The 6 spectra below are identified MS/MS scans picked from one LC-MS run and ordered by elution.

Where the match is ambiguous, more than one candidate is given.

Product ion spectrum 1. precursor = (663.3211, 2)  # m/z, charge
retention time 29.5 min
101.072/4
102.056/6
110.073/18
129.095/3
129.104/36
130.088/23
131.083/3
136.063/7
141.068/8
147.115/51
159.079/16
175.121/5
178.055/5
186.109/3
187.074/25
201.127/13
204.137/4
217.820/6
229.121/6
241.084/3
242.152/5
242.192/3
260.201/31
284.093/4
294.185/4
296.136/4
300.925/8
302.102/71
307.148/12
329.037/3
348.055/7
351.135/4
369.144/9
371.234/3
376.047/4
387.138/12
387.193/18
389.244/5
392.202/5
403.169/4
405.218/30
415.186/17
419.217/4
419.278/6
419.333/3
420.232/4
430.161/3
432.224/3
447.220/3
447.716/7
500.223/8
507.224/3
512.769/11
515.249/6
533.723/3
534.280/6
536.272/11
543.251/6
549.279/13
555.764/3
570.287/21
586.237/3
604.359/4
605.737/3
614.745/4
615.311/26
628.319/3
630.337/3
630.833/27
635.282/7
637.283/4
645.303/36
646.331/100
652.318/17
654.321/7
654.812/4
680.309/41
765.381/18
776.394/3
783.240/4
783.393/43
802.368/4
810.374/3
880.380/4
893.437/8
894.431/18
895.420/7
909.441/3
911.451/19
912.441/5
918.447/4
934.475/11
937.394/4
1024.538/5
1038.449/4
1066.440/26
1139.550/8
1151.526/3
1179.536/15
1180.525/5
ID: GEDIQHPC[Carbamidomethyl]EIK
Confidence: 99%
Not ruled out: none in contention
Backbone bonds with an ion: 9 of 10
Order taken from the database: G1-E2
Marked peaks: imm Q (101.072), imm E (102.056), imm H (110.073), y1-18 (129.104), y1-17 (130.088), y1 (147.115), a2 (159.079), b2 (187.074), DI-28 internal (201.127), DI internal (229.121), IQ internal (242.152), y2 (260.201), b3-18 (284.093), b3 (302.102), y3-18 (371.234), PC[Carbamidomethyl]E internal (387.138), a4 (387.193), y3 (389.244), y6^2+ (392.202), C[Carbamidomethyl]EI internal (403.169), b4 (415.186), y7-18^2+ (447.220), y7-17^2+ (447.716), PC[Carbamidomethyl]EI internal (500.223), y8^2+ (512.769), b9^2+ (533.723), b5 (543.251), y4 (549.279), y9^2+ (570.287), y5-18 (628.319), y5 (646.331), a6 (652.318), precursor-18^2+ (654.321), precursor-17^2+ (654.812), b6 (680.309), y6-18 (765.381), y6 (783.393), y7-18 (893.437), y7-17 (894.431), y7 (911.451), b8 (937.394), y8 (1024.538), a9 (1038.449), b9 (1066.440), a10 (1151.526), b10 (1179.536)

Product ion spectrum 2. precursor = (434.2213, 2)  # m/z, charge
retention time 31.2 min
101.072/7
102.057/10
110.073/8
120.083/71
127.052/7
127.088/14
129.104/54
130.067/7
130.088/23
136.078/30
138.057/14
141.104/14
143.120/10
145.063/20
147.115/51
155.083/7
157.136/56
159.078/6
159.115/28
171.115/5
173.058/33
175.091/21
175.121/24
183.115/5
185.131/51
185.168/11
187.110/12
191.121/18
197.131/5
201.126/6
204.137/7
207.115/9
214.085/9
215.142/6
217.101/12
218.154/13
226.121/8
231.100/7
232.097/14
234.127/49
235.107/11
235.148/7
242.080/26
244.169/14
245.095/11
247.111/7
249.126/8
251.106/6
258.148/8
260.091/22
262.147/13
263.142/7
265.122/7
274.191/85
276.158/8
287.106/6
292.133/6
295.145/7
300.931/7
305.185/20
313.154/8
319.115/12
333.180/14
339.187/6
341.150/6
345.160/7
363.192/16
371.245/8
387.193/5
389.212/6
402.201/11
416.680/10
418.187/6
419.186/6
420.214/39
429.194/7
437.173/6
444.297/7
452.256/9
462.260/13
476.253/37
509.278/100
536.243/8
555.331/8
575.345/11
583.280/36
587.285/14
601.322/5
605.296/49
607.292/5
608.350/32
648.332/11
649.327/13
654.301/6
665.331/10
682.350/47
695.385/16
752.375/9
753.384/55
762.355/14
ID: DGSVGFSAK
Confidence: 99%
Not ruled out: none in contention
Backbone bonds with an ion: 7 of 8
Order taken from the database: D1-G2
Marked peaks: imm F (120.083), y1-18 (129.104), y1-17 (130.088), a2 (145.063), y1 (147.115), b2 (173.058), y2-17 (201.126), y2 (218.154), a3 (232.097), b3-18 (242.080), b3 (260.091), GFS internal (292.133), y3 (305.185), y7-18^2+ (339.187), b4-18 (341.150), y4 (452.256), y5 (509.278), y6 (608.350), y7 (695.385)

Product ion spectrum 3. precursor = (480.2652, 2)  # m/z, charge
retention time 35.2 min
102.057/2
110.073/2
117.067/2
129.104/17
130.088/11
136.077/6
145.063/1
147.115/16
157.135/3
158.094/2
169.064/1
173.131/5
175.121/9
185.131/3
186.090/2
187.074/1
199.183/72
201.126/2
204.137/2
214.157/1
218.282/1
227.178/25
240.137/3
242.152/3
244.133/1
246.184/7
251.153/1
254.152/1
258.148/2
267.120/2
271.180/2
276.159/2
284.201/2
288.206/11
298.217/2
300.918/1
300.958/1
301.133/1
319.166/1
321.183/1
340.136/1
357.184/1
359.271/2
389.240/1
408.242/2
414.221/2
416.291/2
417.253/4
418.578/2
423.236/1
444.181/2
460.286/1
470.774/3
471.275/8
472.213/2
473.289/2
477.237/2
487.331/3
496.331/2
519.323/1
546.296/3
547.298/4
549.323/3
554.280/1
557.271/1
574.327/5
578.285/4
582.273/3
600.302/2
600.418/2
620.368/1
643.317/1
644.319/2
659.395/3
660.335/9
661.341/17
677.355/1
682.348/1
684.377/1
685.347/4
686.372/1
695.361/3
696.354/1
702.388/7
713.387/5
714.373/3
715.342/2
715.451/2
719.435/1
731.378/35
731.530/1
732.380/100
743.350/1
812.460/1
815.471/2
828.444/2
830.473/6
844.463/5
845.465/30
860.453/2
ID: GSLQNALEK
Confidence: 90%
Not ruled out: none in contention
Backbone bonds with an ion: 7 of 8
Order taken from the database: G1-S2
Marked peaks: imm E (102.057), a2 (117.067), y1-18 (129.104), y1-17 (130.088), b2 (145.063), y1 (147.115), b3-18 (240.137), b3 (258.148), y2 (276.159), y3 (389.240), y7^2+ (408.242), y4 (460.286), y5 (574.327), b7 (684.377), y6 (702.388), y7 (815.471)
Probably mixed in: ILANEEIR, charge 2, m/z 479.28; its peaks: y1 (175.121), b2 (227.178), y2 (288.206), b3 (298.217), y3 (417.253), y4 (546.296), y5 (660.335), y6 (731.378), y7 (844.463)

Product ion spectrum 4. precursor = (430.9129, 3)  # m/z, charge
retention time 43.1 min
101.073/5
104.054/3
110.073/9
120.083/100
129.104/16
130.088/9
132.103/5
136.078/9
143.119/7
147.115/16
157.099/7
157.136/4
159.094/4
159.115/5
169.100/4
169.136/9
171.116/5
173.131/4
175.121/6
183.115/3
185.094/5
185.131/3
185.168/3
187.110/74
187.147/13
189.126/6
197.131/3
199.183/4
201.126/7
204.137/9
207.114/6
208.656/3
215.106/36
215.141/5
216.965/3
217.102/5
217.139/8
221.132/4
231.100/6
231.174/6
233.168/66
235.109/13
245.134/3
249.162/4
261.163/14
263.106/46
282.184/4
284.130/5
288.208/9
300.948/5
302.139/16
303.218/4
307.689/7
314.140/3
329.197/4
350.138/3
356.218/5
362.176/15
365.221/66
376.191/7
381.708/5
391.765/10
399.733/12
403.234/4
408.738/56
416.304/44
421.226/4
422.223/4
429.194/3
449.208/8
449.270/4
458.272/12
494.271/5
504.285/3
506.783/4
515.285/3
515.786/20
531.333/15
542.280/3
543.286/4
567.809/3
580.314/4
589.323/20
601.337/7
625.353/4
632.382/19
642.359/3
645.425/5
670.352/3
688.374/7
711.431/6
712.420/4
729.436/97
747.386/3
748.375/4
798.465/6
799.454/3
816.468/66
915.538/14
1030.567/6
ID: IFDVSPTDIRK
Confidence: 99%
Not ruled out: none in contention
Backbone bonds with an ion: 10 of 10
Order taken from the database: none
Marked peaks: imm F (120.083), y1-18 (129.104), y1-17 (130.088), y1 (147.115), SP-28 internal (157.099), VS-28 internal (159.115), VS-18 internal (169.100), SP internal (185.094), VS internal (187.110), y3^2+ (208.656), DV internal (215.106), a2 (233.168), FD-28 internal (235.109), b2 (261.163), FD internal (263.106), DVS-18 internal (284.130), DVS internal (302.139), y2 (303.218), y5-18^2+ (307.689), PTD internal (314.140), y6-18^2+ (356.218), FDV internal (362.176), y6^2+ (365.221), b3 (376.191), y7-18^2+ (399.733), y7^2+ (408.738), y3 (416.304), FDVS internal (449.208), y8-18^2+ (449.270), y8^2+ (458.272), y9-18^2+ (506.783), y9^2+ (515.786), y4 (531.333), y10-18^2+ (580.314), y10^2+ (589.323), y5 (632.382), y6-18 (711.431), y6 (729.436), y7-18 (798.465), y7 (816.468), y8 (915.538), y9 (1030.567)

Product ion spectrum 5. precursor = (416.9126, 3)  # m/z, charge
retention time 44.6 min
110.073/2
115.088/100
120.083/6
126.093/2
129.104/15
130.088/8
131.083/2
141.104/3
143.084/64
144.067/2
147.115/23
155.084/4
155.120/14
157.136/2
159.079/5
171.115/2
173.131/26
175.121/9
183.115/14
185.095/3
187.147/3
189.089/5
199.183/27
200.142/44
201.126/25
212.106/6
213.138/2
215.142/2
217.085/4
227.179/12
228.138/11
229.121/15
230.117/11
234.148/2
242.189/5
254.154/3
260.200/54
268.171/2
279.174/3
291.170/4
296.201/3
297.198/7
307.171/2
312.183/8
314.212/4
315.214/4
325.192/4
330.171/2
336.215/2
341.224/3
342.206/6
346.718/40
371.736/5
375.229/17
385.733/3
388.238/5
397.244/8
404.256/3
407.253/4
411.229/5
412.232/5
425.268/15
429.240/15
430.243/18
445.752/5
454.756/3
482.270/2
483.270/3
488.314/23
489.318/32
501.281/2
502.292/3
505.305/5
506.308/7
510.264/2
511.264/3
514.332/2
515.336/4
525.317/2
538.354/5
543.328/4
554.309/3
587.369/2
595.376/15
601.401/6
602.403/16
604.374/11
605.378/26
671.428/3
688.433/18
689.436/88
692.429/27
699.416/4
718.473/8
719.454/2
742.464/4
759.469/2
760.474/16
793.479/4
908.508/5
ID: NLIDTPGIIHR
Confidence: 99%
Not ruled out: none in contention
Backbone bonds with an ion: 9 of 10
Order taken from the database: N1-L2
Marked peaks: imm H (110.073), y1 (175.121), a2 (200.142), y3^2+ (213.138), b2 (228.138), y2 (312.183), b3 (341.224), y6^2+ (346.718), y7-18^2+ (388.238), y7^2+ (397.244), y3 (425.268), y8-18^2+ (445.752), y8^2+ (454.756), y9-18^2+ (502.292), y4 (538.354), y5 (595.376), y6 (692.429), y7 (793.479), y8 (908.508)
Probably mixed in: AASLIDIK, charge 2, m/z 415.76; its peaks: b2 (143.084), y1 (147.115), b3 (230.117), y2 (260.200), y3 (375.229), y4 (488.314), y5 (601.401), y6 (688.433), y7 (759.469)

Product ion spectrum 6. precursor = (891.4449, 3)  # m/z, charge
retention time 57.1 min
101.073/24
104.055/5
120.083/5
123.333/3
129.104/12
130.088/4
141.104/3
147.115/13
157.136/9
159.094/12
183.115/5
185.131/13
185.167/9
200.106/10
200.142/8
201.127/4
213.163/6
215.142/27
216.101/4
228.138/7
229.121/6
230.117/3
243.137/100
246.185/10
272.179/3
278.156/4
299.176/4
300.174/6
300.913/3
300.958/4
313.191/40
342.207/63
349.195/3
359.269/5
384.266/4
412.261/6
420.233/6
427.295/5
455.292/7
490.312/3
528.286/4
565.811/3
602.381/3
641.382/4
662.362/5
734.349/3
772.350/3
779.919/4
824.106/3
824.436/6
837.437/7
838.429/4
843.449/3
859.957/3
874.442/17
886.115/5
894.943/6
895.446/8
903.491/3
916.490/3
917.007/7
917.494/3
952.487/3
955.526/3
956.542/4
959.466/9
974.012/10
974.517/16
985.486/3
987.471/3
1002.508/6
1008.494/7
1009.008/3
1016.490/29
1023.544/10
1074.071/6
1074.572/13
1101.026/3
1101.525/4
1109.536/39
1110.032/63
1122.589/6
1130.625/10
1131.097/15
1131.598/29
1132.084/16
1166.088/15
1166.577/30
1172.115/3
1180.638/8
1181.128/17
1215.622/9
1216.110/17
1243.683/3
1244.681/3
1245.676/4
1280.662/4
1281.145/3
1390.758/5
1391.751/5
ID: IEVLWNEDDEAIDRAPNAMMIVK
Confidence: 90%
Not ruled out: none in contention
Backbone bonds with an ion: 16 of 22
Order taken from the database: I1-E2, E10-I12, P16-M19
Marked peaks: imm M (104.055), y1-18 (129.104), y1-17 (130.088), y1 (147.115), imm W (159.094), a2 (215.142), b2 (243.137), y2 (246.185), b3 (342.207), y3 (359.269), a4 (427.295), b4 (455.292), y4 (490.312), EVLW internal (528.286), y10^2+ (565.811), b5 (641.382), y14^2+ (779.919), y15^2+ (837.437), y16^2+ (894.943), y16^2+ iso1 (895.446), y8 (903.491), y17^2+ (959.466), y9 (974.517), y18^2+ (1016.490), y19-17^2+ (1101.026), y19-17^2+ iso1 (1101.525), y19^2+ (1109.536), y19^2+ iso1 (1110.032), y10 (1130.625), y20^2+ (1166.088), y21^2+ (1215.622), y11 (1245.676)
Probably mixed in: IAQVNTVDINDVFIKQPDLEAAMK, charge 3, m/z 891.49; its peaks: b2 (185.131), y2 (278.156), b3 (313.191), y3 (349.195), b4 (412.261), y4 (420.233), y6 (662.362), y8 (874.442), y9 (1002.508), y11 (1243.683), y12 (1390.758)

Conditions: Conditions of this sample: material: bacterial cells; medium: meat simulation medium; time: exponential growth phase. Protein cleavage by trypsin. Fragmentation was carried out by HCD, with Q Exactive HF-X as the instrument.